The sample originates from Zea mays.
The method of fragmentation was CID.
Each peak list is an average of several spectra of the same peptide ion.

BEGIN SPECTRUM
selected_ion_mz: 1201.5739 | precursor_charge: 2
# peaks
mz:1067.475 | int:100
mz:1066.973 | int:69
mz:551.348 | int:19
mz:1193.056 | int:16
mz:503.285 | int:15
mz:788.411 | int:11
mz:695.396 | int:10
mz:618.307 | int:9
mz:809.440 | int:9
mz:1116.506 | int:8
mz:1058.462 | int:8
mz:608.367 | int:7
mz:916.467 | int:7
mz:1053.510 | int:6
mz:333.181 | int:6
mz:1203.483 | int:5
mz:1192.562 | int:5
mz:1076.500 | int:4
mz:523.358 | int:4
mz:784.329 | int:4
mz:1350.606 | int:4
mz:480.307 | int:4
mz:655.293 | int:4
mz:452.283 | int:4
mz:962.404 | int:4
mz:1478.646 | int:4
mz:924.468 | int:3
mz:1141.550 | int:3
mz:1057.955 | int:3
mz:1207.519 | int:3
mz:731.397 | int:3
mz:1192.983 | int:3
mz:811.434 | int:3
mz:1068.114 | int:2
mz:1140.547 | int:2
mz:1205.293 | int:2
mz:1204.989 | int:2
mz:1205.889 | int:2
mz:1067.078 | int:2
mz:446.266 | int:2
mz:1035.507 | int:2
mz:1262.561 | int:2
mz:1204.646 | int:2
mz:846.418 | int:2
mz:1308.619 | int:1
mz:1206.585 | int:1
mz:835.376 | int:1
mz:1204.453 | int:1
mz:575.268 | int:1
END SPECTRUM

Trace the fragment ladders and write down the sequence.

Taking the precursor at m/z 1201.5739 with its charge of 2+, we get a neutral mass of 2401.133 Da.

With water plus a proton (19.018) as the starting point, the y ladder from the C-terminus reads:
y? 333.181: +314.163 = a gap (could be K + W, in either order)
y? 446.266: +113.085 = L/I
y? 503.285: +57.019 = G
y? 618.307: +115.022 = D
y? 731.397: +113.090 = L/I
y? 788.411: +57.014 = G
y? 916.467: +128.056 = Q
y? 1076.500: +160.033 = a gap (could be C + G, in either order)
y? 1262.561: +186.061 = W
y? 1478.646: +216.085 = a gap (could be C + L/I, or D + T, or E + S, in either order)
Difference between MH+ and the last y ion: 923.49 = a stretch of undetermined residues

From a start of one proton (1.007), the b ions read from the N-terminal end:
b? 480.307: +479.300 = a stretch of undetermined residues
b? 551.348: +71.041 = A
b? 608.367: +57.019 = G
b? 695.396: +87.029 = S
b? 809.440: +114.044 = N
b? 924.468: +115.028 = a mass that would fit D
b? 1053.510: +129.042 = E
b? 1140.547: +87.037 = S

So far the sequence reads [gap 479.300]AGSN[gap 115.028]ESW[gap 160.033]QGLDGL[gap 314.163], with masses in place of the unread parts. Each L may be isoleucine.

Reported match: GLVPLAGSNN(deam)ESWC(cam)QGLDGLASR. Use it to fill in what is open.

GLVPL weighs 479.311, for the gap of 479.300.
N(deam) weighs 115.027, for the gap of 115.028.
C(cam) weighs 160.031, for the gap of 160.033.
ASR weighs 314.170, for the gap of 314.163.
Its calculated mass is 2401.133 Da, and the precursor gives 2401.133.

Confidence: good, 90%
Other contenders: GLVPLAGSN(deam)NESWC(cam)QGLDGLASR: speculative, 10%
Ion assignments, assuming the first: 333.181 [y3+] | 446.266 [y4+] | 480.307 [b5+] | 503.285 [y5+] | 523.358 [a6+] | 551.348 [b6+] | 608.367 [b7+] | 618.307 [y6+] | 695.396 [b8+] | 731.397 [y7+] | 788.411 [y8+] | 809.440 [b9+] | 916.467 [y9+] | 924.468 [b10+] | 1035.507 [b11-H2O+] | 1053.510 [b11+] | 1057.955 [y20-H2O++] | 1058.462 [y20-NH3++] | 1066.973 [y20++] | 1067.475 [y20++ iso1] | 1076.500 [y10+] | 1116.506 [y21++] | 1140.547 [b12+] | 1141.550 [b12+ iso1] | 1192.562 [p-H2O++] | 1193.056 [p-NH3++] | 1262.561 [y11+] | 1308.619 [b13-H2O+] | 1478.646 [y13+]